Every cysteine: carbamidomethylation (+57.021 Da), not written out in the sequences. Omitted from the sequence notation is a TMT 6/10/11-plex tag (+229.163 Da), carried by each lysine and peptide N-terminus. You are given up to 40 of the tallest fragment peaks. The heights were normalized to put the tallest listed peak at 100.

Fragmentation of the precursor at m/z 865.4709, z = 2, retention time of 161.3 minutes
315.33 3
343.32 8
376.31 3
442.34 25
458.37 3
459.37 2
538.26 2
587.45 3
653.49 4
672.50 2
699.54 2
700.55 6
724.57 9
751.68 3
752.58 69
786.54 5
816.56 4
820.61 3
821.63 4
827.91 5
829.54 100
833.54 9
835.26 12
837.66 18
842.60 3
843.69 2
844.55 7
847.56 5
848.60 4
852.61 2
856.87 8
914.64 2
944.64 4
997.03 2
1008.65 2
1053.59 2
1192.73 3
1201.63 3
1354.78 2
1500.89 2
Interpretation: no reliable match

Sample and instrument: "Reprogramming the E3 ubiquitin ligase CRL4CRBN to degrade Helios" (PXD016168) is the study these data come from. Sample species: Homo sapiens. Sample details: run type: fraction series; strain: Jurkat; material: cells; health: T-cell acute lymphoblastic leukemia cell line; time: 4 hours; tmt channels: vehicle (DMSO) x3, ALV1 1 µM, ALV2 1 µM; fraction: 12. Peptides were generated by digestion with trypsin. Mass spectrometer: Orbitrap Fusion Lumos. Fragmentation method: CID. Fragments were measured at unit resolution, so match them within 0.5 m/z.